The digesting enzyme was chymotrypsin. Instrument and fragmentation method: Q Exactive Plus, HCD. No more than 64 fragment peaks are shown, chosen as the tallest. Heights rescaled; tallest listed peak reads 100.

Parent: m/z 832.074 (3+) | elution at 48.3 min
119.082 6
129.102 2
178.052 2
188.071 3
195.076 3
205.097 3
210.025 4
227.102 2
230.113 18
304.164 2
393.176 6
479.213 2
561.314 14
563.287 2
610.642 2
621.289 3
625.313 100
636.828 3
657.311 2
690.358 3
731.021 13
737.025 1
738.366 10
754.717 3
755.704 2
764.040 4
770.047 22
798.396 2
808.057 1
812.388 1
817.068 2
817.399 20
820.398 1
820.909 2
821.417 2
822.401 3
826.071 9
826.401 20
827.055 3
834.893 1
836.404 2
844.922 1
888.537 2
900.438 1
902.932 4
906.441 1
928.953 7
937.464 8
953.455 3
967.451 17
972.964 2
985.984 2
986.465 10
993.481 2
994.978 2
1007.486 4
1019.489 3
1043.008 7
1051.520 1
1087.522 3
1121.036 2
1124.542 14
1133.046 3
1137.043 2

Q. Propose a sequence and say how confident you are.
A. TQYIDGQGRPRTSQSEETRVW, 0.99

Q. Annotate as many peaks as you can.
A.
y1: 205.097
b2: 230.113
y2: 304.164
b3: 393.176
y4: 561.314
b5: 621.289
b11^2+: 636.828
y5: 690.358
y12^2+: 738.366
y19^3+: 755.704
y20^3+: 798.396
precursor-18^3+: 826.071
precursor-17^3+: 826.401
y14^2+: 844.922
y15-17^2+: 900.438
b16^2+: 902.932
y16-17^2+: 928.953
y16^2+: 937.464
b17^2+: 967.451
y17-17^2+: 986.465
y17^2+: 994.978
b9: 1019.489
y18-17^2+: 1043.008
y18^2+: 1051.520
b19-17^2+: 1087.522
y19-17^2+: 1124.542
y19^2+: 1133.046
b20-17^2+: 1137.043